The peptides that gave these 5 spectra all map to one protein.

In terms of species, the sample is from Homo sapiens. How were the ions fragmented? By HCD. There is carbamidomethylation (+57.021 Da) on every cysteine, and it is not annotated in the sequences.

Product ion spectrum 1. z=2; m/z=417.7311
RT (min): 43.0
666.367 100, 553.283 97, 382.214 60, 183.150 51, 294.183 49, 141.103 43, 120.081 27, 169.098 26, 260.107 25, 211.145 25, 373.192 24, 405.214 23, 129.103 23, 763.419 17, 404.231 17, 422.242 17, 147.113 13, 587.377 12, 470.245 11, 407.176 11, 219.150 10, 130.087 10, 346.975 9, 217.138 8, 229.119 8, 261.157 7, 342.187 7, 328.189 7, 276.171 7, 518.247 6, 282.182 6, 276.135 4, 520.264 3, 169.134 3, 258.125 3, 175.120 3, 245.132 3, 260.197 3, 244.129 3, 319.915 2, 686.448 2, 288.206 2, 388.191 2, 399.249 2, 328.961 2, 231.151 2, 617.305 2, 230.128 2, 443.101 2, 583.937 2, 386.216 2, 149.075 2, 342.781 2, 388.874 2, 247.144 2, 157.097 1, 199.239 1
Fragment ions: F immonium at 120.081 | y1-H2O+ at 129.103 | y1-NH3+ at 130.087 | a2+ at 141.103 | y1+ at 147.113 | b2+ at 169.098 | internal PL-CO at 183.150 | internal PL at 211.145 | internal LM-CO at 217.138 | internal LM at 245.132 | internal MQ at 260.107 | internal QF at 276.135 | y2-H2O+ at 276.171 | b3+ at 282.182 | y2+ at 294.183 | internal PLM at 342.187 | internal LMQ at 373.192 | y6++ at 382.214 | y3-H2O+ at 404.231 | y3-NH3+ at 405.214 | internal MQF at 407.176 | y3+ at 422.242 | internal PLMQ at 470.245 | internal LMQF at 520.264 | y4+ at 553.283 | y5+ at 666.367 | y6+ at 763.419
Suggested sequence: APLMQFK, 99%

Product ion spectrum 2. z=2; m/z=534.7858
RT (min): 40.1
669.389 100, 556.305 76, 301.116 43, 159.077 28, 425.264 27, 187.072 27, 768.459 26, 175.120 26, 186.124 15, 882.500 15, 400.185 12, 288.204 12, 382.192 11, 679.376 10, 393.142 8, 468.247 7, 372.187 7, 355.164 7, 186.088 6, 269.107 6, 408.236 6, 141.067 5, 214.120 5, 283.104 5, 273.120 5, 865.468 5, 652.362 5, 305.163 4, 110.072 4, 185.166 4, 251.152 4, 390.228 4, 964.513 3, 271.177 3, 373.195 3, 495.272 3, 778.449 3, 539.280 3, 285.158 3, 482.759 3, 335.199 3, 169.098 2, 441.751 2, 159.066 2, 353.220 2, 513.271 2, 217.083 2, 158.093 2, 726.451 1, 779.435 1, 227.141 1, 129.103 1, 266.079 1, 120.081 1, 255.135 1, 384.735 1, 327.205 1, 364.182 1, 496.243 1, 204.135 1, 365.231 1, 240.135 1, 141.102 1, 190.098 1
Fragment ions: H immonium at 110.072 | y1-NH3+ at 158.093 | a2+ at 159.077 | y1+ at 175.120 | internal AN at 186.088 | internal NV-CO at 186.124 | b2+ at 187.072 | internal NV at 214.120 | internal HL at 251.152 | internal MH at 269.107 | y2-NH3+ at 271.177 | a3+ at 273.120 | b3-H2O+ at 283.104 | internal ANV at 285.158 | y2+ at 288.204 | b3+ at 301.116 | internal NVL at 327.205 | y5++ at 335.199 | a4+ at 372.187 | internal LMH at 382.192 | y6++ at 384.735 | b4+ at 400.185 | y3-NH3+ at 408.236 | y3+ at 425.264 | y7++ at 441.751 | b5-NH3+ at 496.243 | b5+ at 513.271 | y4-NH3+ at 539.280 | y4+ at 556.305 | y5-NH3+ at 652.362 | y5+ at 669.389 | y6+ at 768.459 | y7-NH3+ at 865.468 | y7+ at 882.500
Suggested sequence: DANVLMHLR, 99%

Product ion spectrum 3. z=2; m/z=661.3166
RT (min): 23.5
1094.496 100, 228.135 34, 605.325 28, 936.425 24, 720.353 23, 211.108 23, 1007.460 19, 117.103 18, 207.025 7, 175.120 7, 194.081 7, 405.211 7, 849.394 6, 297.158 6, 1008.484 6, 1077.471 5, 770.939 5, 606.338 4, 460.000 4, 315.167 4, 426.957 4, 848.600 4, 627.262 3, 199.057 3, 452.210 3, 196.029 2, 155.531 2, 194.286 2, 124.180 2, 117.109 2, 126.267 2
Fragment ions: y1+ at 175.120 | b2-NH3+ at 211.108 | b2+ at 228.135 | b3-H2O+ at 297.158 | b3+ at 315.167 | y3+ at 405.211 | y5+ at 605.325 | y6+ at 720.353 | y7+ at 849.394 | y8+ at 936.425 | y9+ at 1007.460 | y10-NH3+ at 1077.471 | y10+ at 1094.496
Suggested sequence: VQSASEDTVTER, 99%

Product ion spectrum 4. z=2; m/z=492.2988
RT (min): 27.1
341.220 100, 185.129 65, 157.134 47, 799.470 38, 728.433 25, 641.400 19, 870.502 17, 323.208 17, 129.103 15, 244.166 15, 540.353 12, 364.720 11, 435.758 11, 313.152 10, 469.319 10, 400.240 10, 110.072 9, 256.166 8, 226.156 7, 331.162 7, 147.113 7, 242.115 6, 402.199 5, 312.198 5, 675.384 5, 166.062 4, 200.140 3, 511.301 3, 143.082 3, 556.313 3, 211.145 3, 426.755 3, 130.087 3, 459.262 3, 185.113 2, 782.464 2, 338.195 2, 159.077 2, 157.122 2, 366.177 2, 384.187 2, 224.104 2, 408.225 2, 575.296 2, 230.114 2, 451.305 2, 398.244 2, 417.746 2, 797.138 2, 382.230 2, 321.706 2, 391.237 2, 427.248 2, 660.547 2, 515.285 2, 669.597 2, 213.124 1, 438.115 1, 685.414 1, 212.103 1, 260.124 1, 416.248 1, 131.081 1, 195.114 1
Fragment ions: y1-H2O+ at 129.103 | y1-NH3+ at 130.087 | internal AS-CO at 131.081 | internal AA at 143.082 | y1+ at 147.113 | a2+ at 157.134 | internal AS at 159.077 | b2+ at 185.129 | internal PP at 195.114 | internal AK at 200.140 | internal AAS-H2O at 212.103 | y2-H2O+ at 226.156 | internal AAS at 230.114 | internal AST-H2O at 242.115 | y2+ at 244.166 | b3+ at 256.166 | internal AST at 260.124 | y6-H2O++ at 312.198 | y3-H2O+ at 323.208 | internal AAST at 331.162 | y3+ at 341.220 | y7++ at 364.720 | y8-H2O++ at 391.237 | internal TAKP at 398.244 | y8++ at 400.240 | y9-H2O++ at 426.755 | y9-NH3++ at 427.248 | y9++ at 435.758 | y4-H2O+ at 451.305 | y4+ at 469.319 | b6+ at 515.285 | y5+ at 540.353 | y6+ at 641.400 | y7+ at 728.433 | y8+ at 799.470 | y9+ at 870.502
Suggested sequence: IAASTAKPPK, 99%

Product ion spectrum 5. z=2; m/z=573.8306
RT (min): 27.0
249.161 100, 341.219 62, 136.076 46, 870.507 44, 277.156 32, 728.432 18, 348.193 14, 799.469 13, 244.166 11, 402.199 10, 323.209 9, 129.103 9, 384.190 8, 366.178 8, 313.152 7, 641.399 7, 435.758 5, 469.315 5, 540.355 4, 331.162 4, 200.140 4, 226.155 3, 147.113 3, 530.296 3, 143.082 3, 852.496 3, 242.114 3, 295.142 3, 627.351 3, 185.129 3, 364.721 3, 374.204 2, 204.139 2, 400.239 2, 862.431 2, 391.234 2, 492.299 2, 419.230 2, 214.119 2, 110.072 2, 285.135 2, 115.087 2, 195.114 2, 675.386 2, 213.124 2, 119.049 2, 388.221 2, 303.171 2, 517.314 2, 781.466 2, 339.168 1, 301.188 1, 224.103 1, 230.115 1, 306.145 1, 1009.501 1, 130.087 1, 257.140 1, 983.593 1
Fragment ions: internal AA-CO at 115.087 | y1-H2O+ at 129.103 | y1-NH3+ at 130.087 | Y immonium at 136.076 | internal AA at 143.082 | y1+ at 147.113 | internal IA at 185.129 | internal PP at 195.114 | internal AK at 200.140 | y2-H2O+ at 226.155 | internal AAS at 230.115 | y2+ at 244.166 | a2+ at 249.161 | b2+ at 277.156 | internal TAK at 301.188 | y3-H2O+ at 323.209 | internal AAST at 331.162 | y3+ at 341.219 | b3+ at 348.193 | y7++ at 364.721 | internal STAK at 388.221 | y8-H2O++ at 391.234 | y8++ at 400.239 | b4+ at 419.230 | y9++ at 435.758 | y4+ at 469.315 | y10++ at 492.299 | y5+ at 540.355 | y6+ at 641.399 | y7+ at 728.432 | y8-H2O+ at 781.466 | y8+ at 799.469 | y9-H2O+ at 852.496 | y9+ at 870.507 | y10+ at 983.593
Suggested sequence: YIAASTAKPPK, 99%

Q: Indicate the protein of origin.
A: tRNA (guanine(27)-N(2))-dimethyltransferase (TRMT1L, Q7Z2T5).

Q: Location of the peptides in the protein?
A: YIAASTAKPPK (216-226), IAASTAKPPK (217-226), DANVLMHLR (357-365), APLMQFK (679-685), VQSASEDTVTER (705-716).

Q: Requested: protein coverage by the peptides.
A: The peptides include 39 of the 733 residues of the protein (5%).